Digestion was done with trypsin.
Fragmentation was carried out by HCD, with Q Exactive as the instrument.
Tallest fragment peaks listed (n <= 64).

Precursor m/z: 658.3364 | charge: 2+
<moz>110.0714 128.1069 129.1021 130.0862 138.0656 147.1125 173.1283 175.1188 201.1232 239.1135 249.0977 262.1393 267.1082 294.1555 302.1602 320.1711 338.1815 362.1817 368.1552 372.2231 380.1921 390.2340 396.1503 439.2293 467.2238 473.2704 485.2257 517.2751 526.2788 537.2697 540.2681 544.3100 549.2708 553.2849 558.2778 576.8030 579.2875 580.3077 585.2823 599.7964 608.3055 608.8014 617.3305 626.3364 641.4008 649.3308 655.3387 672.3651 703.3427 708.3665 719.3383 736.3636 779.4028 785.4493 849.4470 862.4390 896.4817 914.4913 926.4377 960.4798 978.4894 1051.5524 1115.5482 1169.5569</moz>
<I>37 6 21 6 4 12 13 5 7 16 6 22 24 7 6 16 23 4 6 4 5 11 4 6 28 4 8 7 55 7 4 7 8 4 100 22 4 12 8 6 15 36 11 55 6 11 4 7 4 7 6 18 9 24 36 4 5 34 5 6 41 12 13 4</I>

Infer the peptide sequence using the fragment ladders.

Precursor: m/z 658.3364; charge: 2+; neutral mass: 1314.658 Da.

y-ion series, C-terminus onward, starting at 19.018 (water plus a proton):
y1 147.1125: +128.0947 = K
y2 262.1393: +115.0268 = D
y3 390.2340: +128.0947 = K
y4 537.2697: +147.0357 = M(+15.99)
y5 608.3055: +71.0358 = A
y6 736.3636: +128.0581 = Q
y7 849.4470: +113.0834 = L/I
y8 978.4894: +129.0424 = E
y9 1115.5482: +137.0588 = H
From the last y ion up to MH+: 200.12 = a gap (could be L/I + S, or T + V, in either order)

Reading the b ions from the N-terminus, with a proton (1.007) as the start:
b2 201.1232: +200.1159 = a gap (could be L/I + S, or T + V, in either order)
b3 338.1815: +137.0583 = H
b4 467.2238: +129.0423 = E
b5 580.3077: +113.0839 = L/I
b6 708.3665: +128.0588 = Q
b7 779.4028: +71.0363 = A
b8 926.4377: +147.0349 = M(+15.99)
b10 1169.5569: +243.1192 = a gap (could be D + K, or G + W, or R + S, in either order)
From the last b ion to the whole peptide (MH+ - H2O): 128.10 = K

Result: [200.1159]HELQAM[Oxidation]KDK, incomplete where a mass is shown. L = Leu or Ile.

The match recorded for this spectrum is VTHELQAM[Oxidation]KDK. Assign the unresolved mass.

VT weighs 200.116, for the gap of 200.1159.
Calculated mass 1314.660 Da; observed 1314.658 Da.

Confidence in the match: confident, 99%
Ions assigned: 147.1125 y1 +K, 262.1393 y2 +D, 390.2340 y3 +K, 537.2697 y4 +M[Oxidation], 608.3055 y5 +A, 736.3636 y6 +Q, 849.4470 y7 +L, 978.4894 y8 +E, 1115.5482 y9 +H, 558.2778 y9++, 608.8014 y10++ +T, 201.1232 b2 +VT, 338.1815 b3 +H, 467.2238 b4 +E, 580.3077 b5 +L, 708.3665 b6 +Q, 779.4028 b7 +A, 926.4377 b8 +M[Oxidation], 1169.5569 b10 +KD, 585.2823 b10++, 129.1021 y1-H2O, 130.0862 y1-NH3, 372.2231 y3-H2O, 473.2704 y4-CH4SO, 544.3100 y5-CH4SO, 672.3651 y6-CH4SO, 719.3383 y6-NH3, 785.4493 y7-CH4SO, 914.4913 y8-CH4SO, 960.4798 y8-H2O, 1051.5524 y9-CH4SO, 526.2788 y9-CH4SO++, 549.2708 y9-H2O++, 576.8030 y10-CH4SO++, 599.7964 y10-H2O++, 320.1711 b3-H2O, 862.4390 b8-CH4SO, 173.1283 a2, 439.2293 a4, 626.3364 p-CH4SO++, 649.3308 p-H2O++, 239.1135 int. TH, 249.0977 int. HE-H2O, 267.1082 int. HE, 362.1817 int. HEL-H2O, 368.1552 int. THE, 380.1921 int. HEL, 110.0714 imm(H)